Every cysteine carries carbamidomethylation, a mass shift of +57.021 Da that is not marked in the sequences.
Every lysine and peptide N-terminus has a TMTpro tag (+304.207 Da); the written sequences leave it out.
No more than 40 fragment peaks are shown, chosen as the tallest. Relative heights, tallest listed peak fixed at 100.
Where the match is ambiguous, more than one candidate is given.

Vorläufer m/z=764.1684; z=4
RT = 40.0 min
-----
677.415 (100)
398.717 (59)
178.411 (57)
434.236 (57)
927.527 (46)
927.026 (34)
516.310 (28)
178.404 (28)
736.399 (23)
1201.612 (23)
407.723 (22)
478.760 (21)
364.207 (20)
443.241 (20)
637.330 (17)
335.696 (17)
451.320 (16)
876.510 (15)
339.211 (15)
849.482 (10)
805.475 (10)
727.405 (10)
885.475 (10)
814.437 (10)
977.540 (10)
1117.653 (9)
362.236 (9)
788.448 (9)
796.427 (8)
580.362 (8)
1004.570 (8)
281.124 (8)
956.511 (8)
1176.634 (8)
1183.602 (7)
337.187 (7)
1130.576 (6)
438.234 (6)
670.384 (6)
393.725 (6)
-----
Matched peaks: 677.415 y(3) | 927.527 y(15)^2 iso1 | 927.026 y(15)^2 | 516.310 b(3) | 1201.612 b(12) | 451.320 y(1) | 876.510 y(5) | 339.211 y(3)^2 | 805.475 y(4) | 727.405 b(6) | 885.475 b(8) | 814.437 b(7) | 1117.653 y(7) | 362.236 b(1) | 788.448 y(4)-17 | 796.427 b(7)-18 | 580.362 y(2) | 1004.570 y(6) | 956.511 b(9) | 1183.602 b(12)-18 | 337.187 internal-APPA | 1130.576 b(11) | 438.234 internal-PPAAT | 670.384 b(5)
Proposed peptide: GPGPGGSAASSAPPAATAQVLQAQPEK (confidence 0.99)
Mods: only the fixed ones
Formula: C120[13C]14H219N33[15N]4O43
Error: +0.2 ppm
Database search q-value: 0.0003
Protein match: RING finger protein unkempt homolog (UNK, Q9C0B0)
Location: 4-30
Protein's organism: Homo sapiens
Order not fixed by the main ion series: P2-G3, P4-G5, P13-V20

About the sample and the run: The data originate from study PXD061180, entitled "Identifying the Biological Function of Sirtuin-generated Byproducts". The sample material stems from Homo sapiens. The sample: strain: HCT116; material: cell lysate; extract: soluble fraction after 48-58 °C heat gradient; multiplexed treatments: water control, O-acetyl-ADP-ribose, ADP-ribose, nicotinamide, NAD, AMP (1 mM each). The proteins had been digested by trypsin. Instrument: Orbitrap Fusion Lumos (fragmentation by HCD).